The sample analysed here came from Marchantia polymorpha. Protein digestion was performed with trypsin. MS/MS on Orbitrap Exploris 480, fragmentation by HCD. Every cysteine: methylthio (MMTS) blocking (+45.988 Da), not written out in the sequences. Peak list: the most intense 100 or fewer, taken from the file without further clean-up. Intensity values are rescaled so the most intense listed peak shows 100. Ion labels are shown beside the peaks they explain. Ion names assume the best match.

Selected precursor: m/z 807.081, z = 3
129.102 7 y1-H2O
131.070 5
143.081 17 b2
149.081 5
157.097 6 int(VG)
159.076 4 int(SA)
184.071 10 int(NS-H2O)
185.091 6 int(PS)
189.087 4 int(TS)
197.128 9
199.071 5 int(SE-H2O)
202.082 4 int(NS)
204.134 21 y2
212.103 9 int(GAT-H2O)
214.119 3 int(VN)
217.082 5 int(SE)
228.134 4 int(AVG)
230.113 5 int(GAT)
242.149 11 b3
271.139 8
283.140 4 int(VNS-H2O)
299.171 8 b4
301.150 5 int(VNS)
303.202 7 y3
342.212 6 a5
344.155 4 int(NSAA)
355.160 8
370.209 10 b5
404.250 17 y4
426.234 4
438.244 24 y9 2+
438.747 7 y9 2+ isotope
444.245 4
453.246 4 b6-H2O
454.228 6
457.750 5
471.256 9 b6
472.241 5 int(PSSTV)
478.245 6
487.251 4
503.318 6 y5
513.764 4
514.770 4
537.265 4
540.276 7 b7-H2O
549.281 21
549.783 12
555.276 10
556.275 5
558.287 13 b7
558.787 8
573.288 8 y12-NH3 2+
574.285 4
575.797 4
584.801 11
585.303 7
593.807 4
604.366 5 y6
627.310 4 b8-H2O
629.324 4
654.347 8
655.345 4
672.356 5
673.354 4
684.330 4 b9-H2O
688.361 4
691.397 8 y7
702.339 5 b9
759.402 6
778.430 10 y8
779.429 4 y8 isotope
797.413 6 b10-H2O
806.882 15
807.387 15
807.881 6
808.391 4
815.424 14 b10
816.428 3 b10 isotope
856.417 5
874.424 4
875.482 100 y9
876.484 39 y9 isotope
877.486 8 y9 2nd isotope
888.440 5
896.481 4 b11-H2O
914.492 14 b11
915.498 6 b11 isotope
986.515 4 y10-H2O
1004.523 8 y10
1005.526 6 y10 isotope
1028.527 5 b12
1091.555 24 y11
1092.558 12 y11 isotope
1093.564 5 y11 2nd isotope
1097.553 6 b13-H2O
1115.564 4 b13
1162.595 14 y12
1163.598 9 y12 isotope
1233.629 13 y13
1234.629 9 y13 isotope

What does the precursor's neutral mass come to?
Using (m/z − 1.00728) × 3, the mass is 2418.221 Da.

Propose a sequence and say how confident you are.
AAVGATSSGLVNSAAASEPSSTVTVGK
Posterior probability: 99%

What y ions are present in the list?
y2, y3, y4, y5, y6, y7, y8, y9, y10, y11, y12 and y13.

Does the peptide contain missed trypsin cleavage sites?
No, none.